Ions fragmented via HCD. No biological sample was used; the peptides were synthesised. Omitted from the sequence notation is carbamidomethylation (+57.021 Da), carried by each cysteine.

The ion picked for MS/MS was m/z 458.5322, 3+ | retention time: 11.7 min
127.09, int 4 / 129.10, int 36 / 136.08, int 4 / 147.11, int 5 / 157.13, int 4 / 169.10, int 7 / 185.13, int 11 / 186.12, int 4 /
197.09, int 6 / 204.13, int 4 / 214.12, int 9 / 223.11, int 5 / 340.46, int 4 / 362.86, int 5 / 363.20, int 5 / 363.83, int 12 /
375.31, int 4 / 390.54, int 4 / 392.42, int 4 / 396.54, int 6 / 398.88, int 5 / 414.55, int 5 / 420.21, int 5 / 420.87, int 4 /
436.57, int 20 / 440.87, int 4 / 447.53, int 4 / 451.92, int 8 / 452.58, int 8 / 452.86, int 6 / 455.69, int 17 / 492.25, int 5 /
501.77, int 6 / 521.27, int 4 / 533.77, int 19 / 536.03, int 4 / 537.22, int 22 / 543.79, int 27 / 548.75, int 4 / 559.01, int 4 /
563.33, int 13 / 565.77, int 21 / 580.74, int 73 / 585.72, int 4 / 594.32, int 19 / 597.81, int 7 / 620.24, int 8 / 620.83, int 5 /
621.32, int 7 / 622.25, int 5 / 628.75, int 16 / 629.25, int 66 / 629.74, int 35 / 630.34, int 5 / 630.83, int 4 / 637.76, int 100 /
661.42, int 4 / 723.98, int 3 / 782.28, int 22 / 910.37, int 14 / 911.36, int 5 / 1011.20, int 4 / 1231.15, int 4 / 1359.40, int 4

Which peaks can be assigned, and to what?
147.11 (y1 +K), 204.13 (y2 +G), 622.25 (y5 +EEC), 782.28 (y6 +C), 910.37 (y7 +K), 455.69 (y7++), 537.22 (y8++ +Y), 580.74 (y9++ +S), 637.76 (y10++ +N), 214.12 (b2 +VN), 585.72 (b9++), 129.10 (y1-H2O), 628.75 (y10-H2O++), 629.25 (y10-NH3++), 197.09 (b2-NH3), 186.12 (a2), 452.86 (precursor-NH3+++), 136.08 (Imm-Y)

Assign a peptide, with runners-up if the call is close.
VNSYKCEECGK 99%

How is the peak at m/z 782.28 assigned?
The ion observed at m/z 782.28 is y6. It represents the last 6 residues (CEECGK), charge 1+.

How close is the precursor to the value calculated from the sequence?
Compared with the calculated m/z (458.5323), the error amounts to -0.3 ppm.

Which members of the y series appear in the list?
y1, y2, y5, y6, y7, y8, y9 and y10.

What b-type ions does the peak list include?
b2 and b9.